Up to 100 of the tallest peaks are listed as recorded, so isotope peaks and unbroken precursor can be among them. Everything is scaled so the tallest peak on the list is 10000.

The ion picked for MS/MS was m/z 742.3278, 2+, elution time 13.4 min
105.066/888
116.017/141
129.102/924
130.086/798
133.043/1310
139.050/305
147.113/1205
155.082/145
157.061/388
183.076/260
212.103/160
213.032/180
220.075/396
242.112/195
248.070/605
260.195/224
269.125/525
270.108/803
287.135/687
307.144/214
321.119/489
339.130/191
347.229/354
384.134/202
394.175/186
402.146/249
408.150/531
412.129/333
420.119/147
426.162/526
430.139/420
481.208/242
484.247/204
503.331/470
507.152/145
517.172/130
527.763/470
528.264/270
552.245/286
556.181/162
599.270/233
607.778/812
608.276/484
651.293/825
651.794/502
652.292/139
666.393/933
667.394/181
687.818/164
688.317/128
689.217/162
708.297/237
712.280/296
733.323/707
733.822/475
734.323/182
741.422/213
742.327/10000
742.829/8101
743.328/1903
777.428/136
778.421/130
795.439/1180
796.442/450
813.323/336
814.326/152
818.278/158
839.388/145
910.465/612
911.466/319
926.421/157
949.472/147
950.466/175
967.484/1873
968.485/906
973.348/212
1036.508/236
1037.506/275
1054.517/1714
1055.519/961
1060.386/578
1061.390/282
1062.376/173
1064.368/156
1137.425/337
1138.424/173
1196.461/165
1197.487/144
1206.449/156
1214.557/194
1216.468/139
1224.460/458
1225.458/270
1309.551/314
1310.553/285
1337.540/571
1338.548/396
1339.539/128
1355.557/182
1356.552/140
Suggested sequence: (pyro)-QASC(cam)SGDEYRSLK - 99%
Calculated monoisotopic mass: 1482.6409 Da; Error: +0.1 ppm; Bond coverage: 11 of 12; From protein: Phosphoacetylglucosamine mutase (PGM3, O95394); Position in protein: 197-209; Protein's organism: Homo sapiens; Neutral mass: 1482.641 Da; Residues whose order the peaks leave open: Q1-A2
Peak assignments: y(1)-18 at 129.102, y(1)-17 at 130.086, immonium C(cam) at 133.043, y(1) at 147.113, a(2) at 155.082, b(2) at 183.076, int(SC(cam)-28) at 220.075, a(3) at 242.112, int(SC(cam)) at 248.070, y(2) at 260.195, b(3) at 270.108, y(3) at 347.229, a(4) at 402.146, b(4)-18 at 412.129, int(C(cam)SGD) at 420.119, b(4) at 430.139, y(8)^2+ at 484.247, y(4) at 503.331, b(5) at 517.172, y(9)^2+ at 527.763, y(9)^2+ isotope at 528.264, b(6)-18 at 556.181, y(10)-17^2+ at 599.270, y(10)^2+ at 607.778, y(10)^2+ isotope at 608.276, y(11)^2+ at 651.293, y(11)^2+ isotope at 651.794, y(11)^2+ 2nd isotope at 652.292, y(5) at 666.393, y(5) isotope at 667.394, b(7) at 689.217, prec-18^2+ at 733.323, prec-18^2+ isotope at 733.822, prec-18^2+ 2nd isotope at 734.323, prec^2+ at 742.327, prec^2+ isotope at 742.829, prec^2+ 2nd isotope at 743.328, y(6)-18 at 777.428, y(6) at 795.439, y(6) isotope at 796.442, y(7) at 910.465, y(7) isotope at 911.466, y(8)-18 at 949.472, y(8)-17 at 950.466, y(8) at 967.484, y(8) isotope at 968.485, y(9)-18 at 1036.508, y(9)-18 isotope at 1037.506, y(9) at 1054.517, y(9) isotope at 1055.519, b(10) at 1137.425, b(10) isotope at 1138.424, a(11) at 1196.461, b(11)-18 at 1206.449, y(10) at 1214.557, b(11) at 1224.460, b(11) isotope at 1225.458, a(12) at 1309.551, a(12) isotope at 1310.553, b(12) at 1337.540, b(12) isotope at 1338.548

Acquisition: Taxon: Homo sapiens. Experimental condition: method: Q Exactive, LC-MS/MS. Proteins were cut into peptides with trypsin. Spectra were acquired by HCD fragmentation.